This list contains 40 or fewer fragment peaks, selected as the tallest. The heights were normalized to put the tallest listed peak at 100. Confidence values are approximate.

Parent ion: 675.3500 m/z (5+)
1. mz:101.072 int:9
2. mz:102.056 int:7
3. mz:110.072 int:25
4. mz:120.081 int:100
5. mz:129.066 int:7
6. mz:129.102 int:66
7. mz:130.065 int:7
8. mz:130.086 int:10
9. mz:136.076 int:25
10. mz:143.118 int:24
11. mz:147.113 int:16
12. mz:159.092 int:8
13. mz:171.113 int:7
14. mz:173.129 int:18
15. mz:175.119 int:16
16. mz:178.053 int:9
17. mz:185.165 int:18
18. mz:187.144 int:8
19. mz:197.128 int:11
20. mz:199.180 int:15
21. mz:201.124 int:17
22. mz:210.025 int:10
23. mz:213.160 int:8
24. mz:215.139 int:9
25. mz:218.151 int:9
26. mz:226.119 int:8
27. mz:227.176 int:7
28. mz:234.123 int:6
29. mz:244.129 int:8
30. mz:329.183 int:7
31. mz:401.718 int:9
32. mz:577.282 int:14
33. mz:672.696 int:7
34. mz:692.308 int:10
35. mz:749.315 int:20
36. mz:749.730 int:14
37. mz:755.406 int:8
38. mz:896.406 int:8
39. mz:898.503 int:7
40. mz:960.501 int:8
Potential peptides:
1. LVDKFLEDVKKLYHSEAFTVNFGDTEEAK 0.90
Modified residues: none | Formula: C154H234N36O49 | Mass error: +6.2 ppm | Share of listed intensity explained: 62% | Bonds covered: 9 of 28 | Organism: Homo sapiens | Precursor neutral mass: 3371.714 Da
Labelled peaks: 102.06 = immonium E | 110.07 = immonium H | 120.08 = immonium F | 129.10 = y(1)-H2O | 130.09 = y(1)-NH3 | 136.08 = immonium Y | 147.11 = y(1) | 185.17 = a(2) | 201.12 = y(2)-NH3 | 213.16 = b(2) | 218.15 = y(2) | 244.13 = internal-DK | 329.18 = y(3)-H2O | 577.28 = y(5) | 672.70 = b(17)+++ | 692.31 = y(6) | 755.41 = b(19)+++ | 896.41 = y(8) | 960.50 = b(8)

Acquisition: The sample was sourced from Homo sapiens. Conditions of this sample: material: peripheral blood mononuclear cells; treatment: inflammatory stimulation; extract: cytoplasmic protein fraction; method: Q Exactive, shotgun LC-MS/MS. The proteins had been digested by trypsin. Tandem mass spectra were obtained by HCD.